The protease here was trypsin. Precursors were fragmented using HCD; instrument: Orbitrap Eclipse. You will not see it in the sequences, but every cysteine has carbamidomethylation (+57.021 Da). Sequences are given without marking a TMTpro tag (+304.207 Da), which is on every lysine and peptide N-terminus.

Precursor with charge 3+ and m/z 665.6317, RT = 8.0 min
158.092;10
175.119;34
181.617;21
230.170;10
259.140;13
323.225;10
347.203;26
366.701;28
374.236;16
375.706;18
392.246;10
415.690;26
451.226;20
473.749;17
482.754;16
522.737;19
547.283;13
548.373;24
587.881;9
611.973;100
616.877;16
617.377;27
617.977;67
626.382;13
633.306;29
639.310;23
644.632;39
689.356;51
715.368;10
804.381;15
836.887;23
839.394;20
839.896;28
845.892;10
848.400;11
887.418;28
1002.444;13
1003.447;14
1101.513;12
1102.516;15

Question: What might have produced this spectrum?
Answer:
- SRS(ph)DVDM(ox)DAAAEATR (confidence 95%)
- S(ph)RSDVDM(ox)DAAAEATR (confidence 5%)
These differ only in where the modification sits.

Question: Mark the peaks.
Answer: 158.092 = y1-NH3, 175.119 = y1, 259.140 = y2-NH3, 347.203 = y3, 366.701 = b4-H3PO4++, 392.246 = b1, 415.690 = b4++, 473.749 = b6-H3PO4++, 522.737 = b6++, 547.283 = y5, 689.356 = y7, 804.381 = y8, 887.418 = y9-CH4SO, 1002.444 = y10-CH4SO, 1003.447 = y10-CH4SO isotope, 1101.513 = y11-CH4SO, 1102.516 = y11-CH4SO isotope

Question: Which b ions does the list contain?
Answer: b1, b4 and b6.

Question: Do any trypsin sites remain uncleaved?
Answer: Missed cleavages: 1; C-terminal to R2.